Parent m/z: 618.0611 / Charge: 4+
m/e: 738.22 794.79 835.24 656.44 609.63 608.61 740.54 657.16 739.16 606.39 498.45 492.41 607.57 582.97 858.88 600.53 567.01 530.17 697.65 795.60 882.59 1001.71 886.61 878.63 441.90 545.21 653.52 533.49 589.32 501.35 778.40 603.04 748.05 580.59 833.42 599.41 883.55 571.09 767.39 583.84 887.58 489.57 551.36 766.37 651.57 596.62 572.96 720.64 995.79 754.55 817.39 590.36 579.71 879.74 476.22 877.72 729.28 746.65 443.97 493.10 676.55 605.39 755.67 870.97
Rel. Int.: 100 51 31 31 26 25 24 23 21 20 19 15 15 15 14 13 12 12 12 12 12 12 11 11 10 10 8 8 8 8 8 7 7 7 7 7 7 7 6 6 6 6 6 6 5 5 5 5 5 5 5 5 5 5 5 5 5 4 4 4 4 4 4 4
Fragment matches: [(441.90, "b9^2"), (492.41, "a6 or y12^3"), (498.45, "b10^2"), (533.49, "y9^2"), (582.97, "y10^2"), (653.52, "b12^2"), (656.44, "y11^2"), (697.65, "y6"), (738.22, "y12^2"), (754.55, "b8"), (794.79, "y13^2"), (858.88, "y14^2"), (882.59, "b9"), (883.55, "b9 13C")]
Best candidate: HNPGGGSFQLYFVRPDGSQLHR
Confidence in the match: 90%
PTMs: none
Molecular formula: C110H161N35O31
Share of listed intensity explained: 40%
Bonds covered: 7 of 21
Measured neutral mass: 2468.215 Da

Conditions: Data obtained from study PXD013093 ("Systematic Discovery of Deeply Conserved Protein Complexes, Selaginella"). Sample: Selaginella moellendorffii. The sample: run type: fraction series; material: green tissue; extract: native protein extract, size exclusion chromatography; fraction: SEC fraction 04. Proteolytic enzyme: trypsin. What were the spectra measured on? Orbitrap Fusion Lumos. Fragment m/z values are accurate only to about 0.5.